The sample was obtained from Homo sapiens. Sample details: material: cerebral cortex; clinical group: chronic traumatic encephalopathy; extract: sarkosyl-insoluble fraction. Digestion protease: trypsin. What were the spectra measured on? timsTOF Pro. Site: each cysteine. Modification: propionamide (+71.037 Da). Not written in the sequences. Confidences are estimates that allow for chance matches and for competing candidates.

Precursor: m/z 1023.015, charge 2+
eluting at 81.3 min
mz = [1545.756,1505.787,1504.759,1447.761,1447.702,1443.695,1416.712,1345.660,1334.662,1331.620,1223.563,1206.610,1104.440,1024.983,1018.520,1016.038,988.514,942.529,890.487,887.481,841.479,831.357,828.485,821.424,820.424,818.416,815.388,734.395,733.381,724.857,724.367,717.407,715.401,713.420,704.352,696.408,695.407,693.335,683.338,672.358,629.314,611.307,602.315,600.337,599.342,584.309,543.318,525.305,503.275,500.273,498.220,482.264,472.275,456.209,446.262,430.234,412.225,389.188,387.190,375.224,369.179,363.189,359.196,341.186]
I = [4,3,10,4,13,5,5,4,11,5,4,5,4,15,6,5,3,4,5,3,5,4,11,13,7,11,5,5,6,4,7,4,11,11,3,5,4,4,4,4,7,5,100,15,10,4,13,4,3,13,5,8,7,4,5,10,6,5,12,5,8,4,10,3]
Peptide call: EGSILEADCDILIPAASEK (almost certain, 99%)
Molecular formula: C87H145N21O33S | Bond coverage: 10 of 18 | Protein's organism: Homo sapiens | Precursor neutral mass: 2044.015 Da | Cleavage: one end was not made by the enzyme | Stretches of unproven order: E1-I4, C9-D10, P14-A16, S17-K19
Labelled peaks: 602.32 -> y6, 500.27 -> b5, 387.19 -> b4, 715.40 -> y7, 828.49 -> y8, 359.20 -> a4, 369.18 -> b4-H2O, 482.26 -> b5-H2O, 472.28 -> a5, 629.31 -> b6, 815.39 -> b8, 1416.71 -> y13, 1443.70 -> b13, 611.31 -> b6-H2O, 363.19 -> y3, 1545.76 -> y14, 456.21 -> internal-PAASE, 1104.44 -> b10, 584.31 -> y6-H2O, 1345.66 -> y12